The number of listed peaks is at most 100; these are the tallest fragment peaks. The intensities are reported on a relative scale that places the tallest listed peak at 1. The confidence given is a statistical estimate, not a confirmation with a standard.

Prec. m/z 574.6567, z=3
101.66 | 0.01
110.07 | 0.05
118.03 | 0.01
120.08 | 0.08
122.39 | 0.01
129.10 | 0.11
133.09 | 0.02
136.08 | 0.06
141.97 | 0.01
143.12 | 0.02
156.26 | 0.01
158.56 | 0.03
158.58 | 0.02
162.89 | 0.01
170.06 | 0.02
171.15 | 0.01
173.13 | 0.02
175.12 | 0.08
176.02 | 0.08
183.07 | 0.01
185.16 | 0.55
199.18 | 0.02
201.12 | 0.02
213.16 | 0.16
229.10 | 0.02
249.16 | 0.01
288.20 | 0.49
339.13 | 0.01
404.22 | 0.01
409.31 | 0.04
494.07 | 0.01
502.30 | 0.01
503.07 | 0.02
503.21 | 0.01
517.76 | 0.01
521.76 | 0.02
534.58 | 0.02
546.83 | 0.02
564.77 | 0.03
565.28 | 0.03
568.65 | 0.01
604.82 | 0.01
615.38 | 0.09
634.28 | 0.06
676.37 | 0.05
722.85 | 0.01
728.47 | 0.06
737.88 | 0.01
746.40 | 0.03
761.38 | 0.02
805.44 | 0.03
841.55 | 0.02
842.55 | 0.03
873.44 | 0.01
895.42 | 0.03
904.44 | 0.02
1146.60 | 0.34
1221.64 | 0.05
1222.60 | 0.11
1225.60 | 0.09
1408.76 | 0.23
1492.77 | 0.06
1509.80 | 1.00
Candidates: {"IVTGGSDNHLILVDLR": 0.99}
Modified residues: none; Theoretical neutral mass: 1720.9472 Da; Error: +0.6 ppm; Matched intensity: 65%; Backbone bonds with an ion: 10 of 15; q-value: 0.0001; Protein's organism: Homo sapiens; Stretches of unproven order: I1-V2, G5-D7, N8-H9, V13-D14
Peak annotations:
- 110.07: immonium H
- 173.13: int. VT-CO
- 175.12: y1
- 185.16: a2
- 201.12: int. VT
- 213.16: b2
- 288.20: y2
- 502.30: y4
- 546.83: y9 2+
- 568.65: precursor-H2O 3+
- 615.38: y5
- 676.37: y12 2+
- 728.47: y6
- 746.40: y14-H2O 2+
- 841.55: y7
- 1408.76: y13
- 1492.77: y14-NH3
- 1509.80: y14

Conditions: The biological material was derived from Homo sapiens. Sample conditions: strain: HCT116; material: cells; treatment: DSP crosslinking; extract: immunoprecipitation, on-bead tryptic digest. Proteins were digested with trypsin. The data come from Q Exactive Plus. Multiply charged fragments may be listed at their singly charged m/z, since the data were charge-deconvoluted.